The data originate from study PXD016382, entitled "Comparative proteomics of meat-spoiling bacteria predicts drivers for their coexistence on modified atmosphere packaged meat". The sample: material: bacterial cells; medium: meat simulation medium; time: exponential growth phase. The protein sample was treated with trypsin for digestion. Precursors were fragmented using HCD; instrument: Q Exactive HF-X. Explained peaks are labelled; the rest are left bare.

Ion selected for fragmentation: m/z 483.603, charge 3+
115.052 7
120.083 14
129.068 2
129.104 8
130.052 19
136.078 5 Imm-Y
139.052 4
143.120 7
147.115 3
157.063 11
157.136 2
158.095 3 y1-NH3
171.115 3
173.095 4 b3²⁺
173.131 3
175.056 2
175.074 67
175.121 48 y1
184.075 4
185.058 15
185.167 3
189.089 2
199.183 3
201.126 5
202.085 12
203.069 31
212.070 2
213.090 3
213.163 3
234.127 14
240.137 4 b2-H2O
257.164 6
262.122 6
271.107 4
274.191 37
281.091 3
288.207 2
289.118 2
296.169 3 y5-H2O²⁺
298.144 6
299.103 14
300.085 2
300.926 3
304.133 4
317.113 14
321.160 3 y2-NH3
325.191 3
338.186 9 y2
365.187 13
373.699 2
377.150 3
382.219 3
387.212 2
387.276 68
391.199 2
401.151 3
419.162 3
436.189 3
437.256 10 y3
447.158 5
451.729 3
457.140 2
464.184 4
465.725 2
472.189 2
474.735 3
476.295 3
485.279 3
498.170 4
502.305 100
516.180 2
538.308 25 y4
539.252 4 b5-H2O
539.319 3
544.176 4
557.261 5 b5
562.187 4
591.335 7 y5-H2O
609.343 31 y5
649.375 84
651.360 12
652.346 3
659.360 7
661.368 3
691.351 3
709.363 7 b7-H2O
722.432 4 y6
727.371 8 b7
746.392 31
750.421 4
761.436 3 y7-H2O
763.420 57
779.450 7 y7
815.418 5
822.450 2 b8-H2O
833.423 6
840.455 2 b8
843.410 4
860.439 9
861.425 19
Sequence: EKSPDIGLATVYR - 99%
Modified residues: none; Chemical formula: C64H105N17O21; Share of listed intensity explained: 19%; Bonds covered: 9 of 12; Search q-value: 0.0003; Neutral mass: 1447.787 Da; Order taken from the database: E1-S3, P4-D5
Probable co-eluting peptide: DSNFDIVR (2+), giving b2 at 203.069; y2 at 274.191; b3 at 317.113; y3 at 387.276; b4 at 464.184; y4 at 502.305; y5 at 649.375; y6 at 763.420